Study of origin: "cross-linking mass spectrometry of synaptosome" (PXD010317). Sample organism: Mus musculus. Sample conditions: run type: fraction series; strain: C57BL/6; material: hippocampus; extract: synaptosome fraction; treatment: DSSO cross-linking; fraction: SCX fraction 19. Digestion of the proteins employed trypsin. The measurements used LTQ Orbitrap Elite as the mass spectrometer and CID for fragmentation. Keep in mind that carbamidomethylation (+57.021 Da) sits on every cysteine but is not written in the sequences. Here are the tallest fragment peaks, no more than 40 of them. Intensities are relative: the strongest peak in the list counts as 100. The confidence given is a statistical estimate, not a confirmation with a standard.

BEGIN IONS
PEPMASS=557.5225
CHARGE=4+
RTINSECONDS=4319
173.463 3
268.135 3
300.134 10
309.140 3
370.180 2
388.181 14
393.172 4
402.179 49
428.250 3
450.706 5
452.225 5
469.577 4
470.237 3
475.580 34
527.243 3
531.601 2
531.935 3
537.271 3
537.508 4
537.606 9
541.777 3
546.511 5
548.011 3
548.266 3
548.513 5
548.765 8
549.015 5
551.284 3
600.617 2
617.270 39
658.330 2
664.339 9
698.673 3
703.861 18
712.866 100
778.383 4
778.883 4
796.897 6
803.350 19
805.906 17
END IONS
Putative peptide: REPSM[Oxidation]WPSSKLPEEEPSPK (0.90)
Modifications: oxidation on M5
Molecular formula: C97H151N25O33S
Explained intensity: 79%
Source protein: Formin-2 (Fmn2, Q9JL04)
Protein's organism: Mus musculus
Precursor neutral mass: 2226.061 Da
Order taken from the database: R1-S4, S8-L11, P12-E15, P16-K19
Annotated peaks: 300.134 = b5-H2O++ | 309.140 = b5++ | 393.172 = b6-H2O++ | 402.179 = b6++ | 428.250 = y4 | 450.706 = b7++ | 452.225 = b4-H2O | 470.237 = b4 | 475.580 = y13+++ | 537.606 = y14+++ | 600.617 = b15+++ | 617.270 = b5 | 658.330 = b11++ | 664.339 = y12++ | 703.861 = y13-H2O++ | 712.866 = y13++ | 796.897 = y14-H2O++ | 803.350 = b6 | 805.906 = y14++